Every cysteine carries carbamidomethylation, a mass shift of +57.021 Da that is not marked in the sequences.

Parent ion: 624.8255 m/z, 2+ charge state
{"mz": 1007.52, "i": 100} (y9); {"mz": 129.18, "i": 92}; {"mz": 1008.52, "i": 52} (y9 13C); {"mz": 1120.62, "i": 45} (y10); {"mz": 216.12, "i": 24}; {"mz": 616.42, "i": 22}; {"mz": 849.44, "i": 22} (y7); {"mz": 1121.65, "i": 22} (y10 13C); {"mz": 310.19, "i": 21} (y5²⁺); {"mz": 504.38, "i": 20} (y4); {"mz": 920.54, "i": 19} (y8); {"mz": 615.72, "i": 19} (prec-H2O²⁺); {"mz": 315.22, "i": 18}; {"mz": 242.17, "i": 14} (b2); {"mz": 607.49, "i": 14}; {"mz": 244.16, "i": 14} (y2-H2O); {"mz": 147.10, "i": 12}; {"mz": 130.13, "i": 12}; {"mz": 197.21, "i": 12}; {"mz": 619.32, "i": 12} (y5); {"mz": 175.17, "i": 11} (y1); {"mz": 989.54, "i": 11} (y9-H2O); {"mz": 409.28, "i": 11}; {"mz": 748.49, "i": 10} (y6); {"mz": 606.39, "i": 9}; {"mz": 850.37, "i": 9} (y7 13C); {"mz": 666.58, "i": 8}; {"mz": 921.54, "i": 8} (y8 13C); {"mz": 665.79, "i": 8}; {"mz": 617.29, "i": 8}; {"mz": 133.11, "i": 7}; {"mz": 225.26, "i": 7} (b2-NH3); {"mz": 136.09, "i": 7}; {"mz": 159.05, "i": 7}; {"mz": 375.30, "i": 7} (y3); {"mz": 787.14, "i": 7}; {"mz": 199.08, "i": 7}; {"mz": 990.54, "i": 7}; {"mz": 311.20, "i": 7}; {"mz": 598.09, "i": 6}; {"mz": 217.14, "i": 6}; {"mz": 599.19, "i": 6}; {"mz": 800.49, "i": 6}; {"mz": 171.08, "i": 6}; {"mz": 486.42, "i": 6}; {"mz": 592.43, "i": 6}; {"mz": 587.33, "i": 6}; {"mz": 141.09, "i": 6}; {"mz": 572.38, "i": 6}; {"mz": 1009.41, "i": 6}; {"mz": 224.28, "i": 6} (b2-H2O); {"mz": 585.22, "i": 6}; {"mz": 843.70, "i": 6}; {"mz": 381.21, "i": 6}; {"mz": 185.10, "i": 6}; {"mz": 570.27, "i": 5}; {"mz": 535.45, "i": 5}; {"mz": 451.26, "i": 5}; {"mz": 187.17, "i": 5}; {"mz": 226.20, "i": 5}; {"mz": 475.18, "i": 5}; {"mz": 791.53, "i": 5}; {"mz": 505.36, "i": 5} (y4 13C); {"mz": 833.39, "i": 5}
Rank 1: KLSATEDELSR (99%)
Elemental formula: C51H89N15O21
Monoisotopic mass: 1247.6357 Da
Precursor error: +0.6 ppm
Backbone bonds with an ion: 9 of 10
Stretches of unproven order: L9-S10

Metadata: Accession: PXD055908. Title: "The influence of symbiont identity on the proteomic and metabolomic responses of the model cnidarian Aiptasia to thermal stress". Origin (species): Exaiptasia diaphana. Recorded for this sample: material: host tissue fraction (symbionts removed). Proteins were proteolysed with trypsin. Instrument and fragmentation method: Orbitrap Fusion Lumos, HCD. Fragment masses are of low resolution, good to about 0.5 m/z.